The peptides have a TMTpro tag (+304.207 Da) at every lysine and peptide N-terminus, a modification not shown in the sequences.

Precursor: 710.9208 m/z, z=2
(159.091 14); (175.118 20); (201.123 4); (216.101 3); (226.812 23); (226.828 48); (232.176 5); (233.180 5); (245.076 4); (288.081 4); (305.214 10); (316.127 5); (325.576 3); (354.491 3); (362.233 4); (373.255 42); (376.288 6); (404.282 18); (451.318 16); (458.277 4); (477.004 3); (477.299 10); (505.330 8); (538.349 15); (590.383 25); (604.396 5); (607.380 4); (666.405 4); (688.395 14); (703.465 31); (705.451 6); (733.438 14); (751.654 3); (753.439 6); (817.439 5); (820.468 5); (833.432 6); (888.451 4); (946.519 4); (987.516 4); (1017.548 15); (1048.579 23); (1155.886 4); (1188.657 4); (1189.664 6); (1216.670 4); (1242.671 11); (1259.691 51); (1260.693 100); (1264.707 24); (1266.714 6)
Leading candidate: VTVQ(deam)SLDVVR
Probability: 99%
Modified residues: deamidation on Q4 | Cleavages seen: 7 of 9 | Measured neutral mass: 1419.827 Da | Residues the ladder does not order: L6-D7
Explained peaks: 175.118 y1 | 305.214 tag ion | 373.255 y3 | 376.288 a1 | 404.282 b1 | 505.330 b2 | 604.396 b3 | 688.395 y6 | 733.438 b4 | 817.439 y7 | 820.468 b5 | 1017.548 y9 | 1048.579 b7

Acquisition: Protease used: trypsin. Source instrument: Orbitrap Fusion Lumos.